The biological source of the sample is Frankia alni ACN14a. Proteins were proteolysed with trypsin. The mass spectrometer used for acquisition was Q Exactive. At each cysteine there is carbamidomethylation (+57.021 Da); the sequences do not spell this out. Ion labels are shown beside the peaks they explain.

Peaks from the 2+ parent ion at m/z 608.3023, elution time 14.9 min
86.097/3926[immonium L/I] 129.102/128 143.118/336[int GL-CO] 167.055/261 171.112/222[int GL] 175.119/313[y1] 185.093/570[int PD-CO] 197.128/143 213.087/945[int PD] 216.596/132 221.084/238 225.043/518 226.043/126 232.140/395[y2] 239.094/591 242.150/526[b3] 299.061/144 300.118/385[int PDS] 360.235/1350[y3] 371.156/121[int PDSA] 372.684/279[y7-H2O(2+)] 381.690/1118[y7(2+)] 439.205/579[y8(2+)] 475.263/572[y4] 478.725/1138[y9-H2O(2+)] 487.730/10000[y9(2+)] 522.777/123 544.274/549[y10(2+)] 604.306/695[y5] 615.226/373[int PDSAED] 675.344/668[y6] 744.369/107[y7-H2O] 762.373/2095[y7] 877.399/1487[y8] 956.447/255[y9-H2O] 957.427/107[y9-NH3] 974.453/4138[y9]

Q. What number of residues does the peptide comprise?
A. Its length is 12 residues.

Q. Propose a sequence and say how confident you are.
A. AGLPDSAEDKGR
Match confidence: 99%

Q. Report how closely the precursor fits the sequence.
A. m/z calculated: 608.3018. Resulting error: +0.8 ppm.

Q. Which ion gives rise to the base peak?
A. Ion y9(2+) is the peak at m/z 487.730: the last 9 residues (PDSAEDKGR), charge 2+.

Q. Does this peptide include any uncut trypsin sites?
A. 1, C-terminal to K10.